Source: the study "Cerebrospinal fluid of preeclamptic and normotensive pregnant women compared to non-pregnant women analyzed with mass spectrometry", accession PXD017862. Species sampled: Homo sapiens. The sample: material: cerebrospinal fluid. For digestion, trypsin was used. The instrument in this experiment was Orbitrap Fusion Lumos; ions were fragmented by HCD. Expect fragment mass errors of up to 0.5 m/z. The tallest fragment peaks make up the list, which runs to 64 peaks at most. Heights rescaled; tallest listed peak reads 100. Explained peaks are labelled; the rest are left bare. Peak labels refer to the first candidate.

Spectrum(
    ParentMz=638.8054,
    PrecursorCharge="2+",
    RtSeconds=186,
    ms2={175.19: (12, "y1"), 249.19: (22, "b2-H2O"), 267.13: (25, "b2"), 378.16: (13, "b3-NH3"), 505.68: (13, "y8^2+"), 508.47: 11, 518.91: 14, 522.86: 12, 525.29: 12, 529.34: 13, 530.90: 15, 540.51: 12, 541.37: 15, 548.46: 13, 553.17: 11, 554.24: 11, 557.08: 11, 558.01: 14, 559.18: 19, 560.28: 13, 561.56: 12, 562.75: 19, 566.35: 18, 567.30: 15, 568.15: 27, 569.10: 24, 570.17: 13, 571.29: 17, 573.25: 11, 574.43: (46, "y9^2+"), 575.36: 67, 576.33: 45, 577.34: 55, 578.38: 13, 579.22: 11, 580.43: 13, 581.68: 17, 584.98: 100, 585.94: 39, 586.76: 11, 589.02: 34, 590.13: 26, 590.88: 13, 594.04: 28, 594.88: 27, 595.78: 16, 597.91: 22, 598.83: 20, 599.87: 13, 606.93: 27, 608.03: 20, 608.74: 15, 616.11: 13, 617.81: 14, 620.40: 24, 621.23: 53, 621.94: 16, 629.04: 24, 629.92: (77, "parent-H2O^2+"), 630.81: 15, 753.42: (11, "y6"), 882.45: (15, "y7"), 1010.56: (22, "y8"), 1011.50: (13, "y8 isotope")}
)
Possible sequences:
1. EHQEALHQQ[Deamidated]R (45%)
2. EHQEALHQ[Deamidated]QR (40%)
3. EHQ[Deamidated]EALHQQR (10%)
Localization is not certain.
Source protein: Golgi integral membrane protein 4 (GOLIM4, O00461) | Residues: 429-438